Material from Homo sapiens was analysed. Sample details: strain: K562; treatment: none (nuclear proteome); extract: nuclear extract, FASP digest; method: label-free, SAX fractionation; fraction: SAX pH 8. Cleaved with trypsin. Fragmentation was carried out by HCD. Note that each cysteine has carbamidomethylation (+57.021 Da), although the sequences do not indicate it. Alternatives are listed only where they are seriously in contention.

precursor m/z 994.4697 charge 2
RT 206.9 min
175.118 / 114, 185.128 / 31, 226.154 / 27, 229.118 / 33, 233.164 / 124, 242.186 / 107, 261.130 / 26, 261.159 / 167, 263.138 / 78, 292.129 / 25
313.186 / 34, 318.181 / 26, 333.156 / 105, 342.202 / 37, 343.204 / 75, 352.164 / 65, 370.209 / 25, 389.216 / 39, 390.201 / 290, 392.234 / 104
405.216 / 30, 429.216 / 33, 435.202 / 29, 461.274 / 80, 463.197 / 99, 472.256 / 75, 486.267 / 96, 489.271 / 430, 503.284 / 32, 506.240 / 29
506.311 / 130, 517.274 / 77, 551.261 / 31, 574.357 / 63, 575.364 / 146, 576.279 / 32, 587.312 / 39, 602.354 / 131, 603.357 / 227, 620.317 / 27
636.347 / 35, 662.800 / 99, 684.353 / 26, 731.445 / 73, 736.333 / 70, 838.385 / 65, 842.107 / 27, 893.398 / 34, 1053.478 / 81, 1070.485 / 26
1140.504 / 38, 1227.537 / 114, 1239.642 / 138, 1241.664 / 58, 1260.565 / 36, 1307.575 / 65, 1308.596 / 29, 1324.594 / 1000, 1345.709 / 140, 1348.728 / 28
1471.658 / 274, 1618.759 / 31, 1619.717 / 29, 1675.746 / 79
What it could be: {"LAQGFFPSSSQGCDAFLR": 0.99}
Modifications: only the fixed ones; Elemental formula: C88H130N24O27S; Mass error: -0.5 ppm; Explained intensity: 42%; Bonds covered: 11 of 17; Taxon: Homo sapiens; Order not shown by the fragments: L1-A2, S10-Q11, G12-D14, A15-L17
Labelled peaks:
mz,ion
175.12,y1
506.31,y4
838.39,y7
1053.48,y9
1140.50,y10
1227.54,y11
1324.59,y12
662.80,y12 2+
1471.66,y13
736.33,y13 2+
1675.75,y15
185.13,b2
313.19,b3
370.21,b4
517.27,b5
1307.58,y12-NH3
893.40,y16-H2O 2+
333.16,internal QGF
352.16,internal GFF